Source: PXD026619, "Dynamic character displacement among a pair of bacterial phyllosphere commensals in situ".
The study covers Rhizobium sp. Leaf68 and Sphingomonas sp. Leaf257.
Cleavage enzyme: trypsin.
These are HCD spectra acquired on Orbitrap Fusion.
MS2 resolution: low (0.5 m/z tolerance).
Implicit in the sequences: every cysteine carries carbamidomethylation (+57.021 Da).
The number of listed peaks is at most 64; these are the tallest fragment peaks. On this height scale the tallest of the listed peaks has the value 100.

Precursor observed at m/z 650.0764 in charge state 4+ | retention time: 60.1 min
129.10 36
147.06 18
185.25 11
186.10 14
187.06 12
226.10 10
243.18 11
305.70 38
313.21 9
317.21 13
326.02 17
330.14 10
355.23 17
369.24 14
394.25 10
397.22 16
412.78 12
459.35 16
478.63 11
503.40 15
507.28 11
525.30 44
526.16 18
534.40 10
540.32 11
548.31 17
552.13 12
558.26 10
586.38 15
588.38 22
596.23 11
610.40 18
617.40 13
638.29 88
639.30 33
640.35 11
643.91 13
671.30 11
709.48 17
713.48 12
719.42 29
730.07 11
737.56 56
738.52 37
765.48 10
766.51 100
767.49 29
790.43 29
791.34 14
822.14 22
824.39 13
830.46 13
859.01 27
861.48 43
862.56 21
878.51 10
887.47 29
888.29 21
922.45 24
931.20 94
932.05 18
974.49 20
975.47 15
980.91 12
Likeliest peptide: MGHAGAIVSGGQGGAEDKIAAMEAAGIK
Confidence: 99%
Mods: none
Formula: C108H181N33O37S2
Monoisotopic mass: 2596.2738 Da
Precursor error: +1.1 ppm
Bonds covered: 16 of 27
Protein: Succinate--CoA ligase subunit alpha (sucD, A0ABU5LLZ6)
Position in protein: 249-276
Measured neutral mass: 2596.276 Da
Stretches of unproven order: M1-A4, G5-A6, G13-K18, G26-I27
What each peak is: {"129.10": "y1-H2O", "147.06": "y1", "243.18": "y2-NH3", "317.21": "y3", "369.24": "b8²⁺ or a4", "397.22": "b4", "412.78": "b9²⁺", "459.35": "y5", "507.28": "b6-H2O", "525.30": "b6", "526.16": "b6 isotope", "588.38": "y6", "638.29": "b7", "639.30": "b7 isotope", "719.42": "y7", "766.51": "y16²⁺", "790.43": "y8", "791.34": "y8 isotope", "824.39": "b9", "830.46": "y17²⁺", "859.01": "y18²⁺", "861.48": "y9", "862.56": "y9 isotope", "887.47": "y19²⁺", "931.20": "y20²⁺", "974.49": "y10", "975.47": "y10 isotope"}